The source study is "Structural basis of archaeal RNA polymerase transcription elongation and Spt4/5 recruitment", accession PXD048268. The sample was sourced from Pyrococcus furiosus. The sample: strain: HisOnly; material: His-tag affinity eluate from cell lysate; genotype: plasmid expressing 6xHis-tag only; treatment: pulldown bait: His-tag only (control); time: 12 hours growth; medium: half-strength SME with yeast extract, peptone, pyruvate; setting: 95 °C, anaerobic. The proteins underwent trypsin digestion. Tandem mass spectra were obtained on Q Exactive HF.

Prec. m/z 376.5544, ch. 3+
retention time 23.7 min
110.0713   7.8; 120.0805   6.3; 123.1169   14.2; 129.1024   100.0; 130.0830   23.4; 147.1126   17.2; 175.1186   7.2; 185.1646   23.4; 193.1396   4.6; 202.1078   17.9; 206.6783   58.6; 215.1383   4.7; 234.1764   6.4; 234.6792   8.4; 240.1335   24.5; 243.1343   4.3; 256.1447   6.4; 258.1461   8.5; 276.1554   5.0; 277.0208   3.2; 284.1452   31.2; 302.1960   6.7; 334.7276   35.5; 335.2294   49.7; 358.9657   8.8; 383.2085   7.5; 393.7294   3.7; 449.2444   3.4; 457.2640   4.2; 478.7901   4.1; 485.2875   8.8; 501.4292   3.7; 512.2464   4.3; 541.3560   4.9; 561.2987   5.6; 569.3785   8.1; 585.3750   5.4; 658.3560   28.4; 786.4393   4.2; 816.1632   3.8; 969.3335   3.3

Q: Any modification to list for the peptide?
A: Modifications to report: none.

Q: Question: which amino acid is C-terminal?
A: Lysine (K).

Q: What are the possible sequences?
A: VLEKPWVEK (99%)

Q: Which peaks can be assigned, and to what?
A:
ion	m/z
y1	147.1126
y2	276.1554
y4	561.2987
y5	658.3560
y6^2	393.7294
y1-18	129.1024
y2-18	258.1461
y7-18^2	449.2444
a2	185.1646

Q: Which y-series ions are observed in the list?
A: y1, y2, y4, y5 and y6.

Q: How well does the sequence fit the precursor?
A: With a calculated m/z of 376.5535, the error comes to +2.4 ppm.

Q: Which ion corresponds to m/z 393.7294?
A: m/z 393.7294 corresponds to y6^2, i.e. the last 6 residues (KPWVEK), charge 2+.

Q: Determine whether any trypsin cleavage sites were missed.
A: None present.